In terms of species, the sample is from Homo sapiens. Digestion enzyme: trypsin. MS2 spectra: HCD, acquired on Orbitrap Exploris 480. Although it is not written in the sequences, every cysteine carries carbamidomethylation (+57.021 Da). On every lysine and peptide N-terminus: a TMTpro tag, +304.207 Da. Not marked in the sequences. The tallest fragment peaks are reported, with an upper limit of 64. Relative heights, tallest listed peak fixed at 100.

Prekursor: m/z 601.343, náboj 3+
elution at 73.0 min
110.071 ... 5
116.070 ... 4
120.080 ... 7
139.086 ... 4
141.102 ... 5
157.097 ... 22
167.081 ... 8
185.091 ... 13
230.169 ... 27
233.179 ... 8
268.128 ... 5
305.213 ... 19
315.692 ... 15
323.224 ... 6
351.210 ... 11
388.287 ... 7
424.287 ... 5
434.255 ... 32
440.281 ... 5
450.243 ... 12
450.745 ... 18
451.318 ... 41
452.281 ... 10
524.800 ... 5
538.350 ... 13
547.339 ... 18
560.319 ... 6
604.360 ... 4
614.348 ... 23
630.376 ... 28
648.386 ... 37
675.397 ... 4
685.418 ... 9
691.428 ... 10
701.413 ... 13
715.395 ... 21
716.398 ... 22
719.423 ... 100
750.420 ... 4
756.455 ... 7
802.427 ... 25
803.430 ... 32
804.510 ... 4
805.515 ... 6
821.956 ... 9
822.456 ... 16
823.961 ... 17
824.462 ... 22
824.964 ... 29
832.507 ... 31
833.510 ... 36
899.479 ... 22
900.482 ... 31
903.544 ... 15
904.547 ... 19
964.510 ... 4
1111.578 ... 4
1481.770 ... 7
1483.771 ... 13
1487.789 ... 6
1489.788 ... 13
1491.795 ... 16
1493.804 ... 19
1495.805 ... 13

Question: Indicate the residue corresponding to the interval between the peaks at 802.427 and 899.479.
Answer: Measured gap 97.052 versus residue mass 97.053: a match to proline (P).

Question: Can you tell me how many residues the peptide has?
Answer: It has 11 residues.

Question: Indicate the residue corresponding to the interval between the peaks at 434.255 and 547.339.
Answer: The spacing comes out at 113.084. That corresponds to leucine or isoleucine (L/I), residue mass 113.084.

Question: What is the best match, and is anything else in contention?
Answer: EITALAPSTM[Dioxidation]K
Probability: 90%

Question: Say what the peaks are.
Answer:
- y1, 451.318
- y2, 614.348
- y3, 715.395
- y4, 802.427
- y5, 899.479
- y5(2+), 450.243
- b1, 434.255
- b2, 547.339
- b3, 648.386
- b4, 719.423
- b5, 832.507
- b6, 903.544
- b3-H2O, 630.376
- b4-H2O, 701.413
- a4, 691.428
- a5, 804.510
- int(PS-CO), 157.097
- int(PS-H2O), 167.081
- int(PS), 185.091
- tag ion, 305.213

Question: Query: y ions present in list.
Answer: y1, y2, y3, y4 and y5.

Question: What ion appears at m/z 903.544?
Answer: The m/z 903.544 peak is b6, meaning the first 6 residues (EITALA), charge 1+.

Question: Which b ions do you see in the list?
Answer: b1, b2, b3, b4, b5 and b6.

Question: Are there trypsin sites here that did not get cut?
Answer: No, none.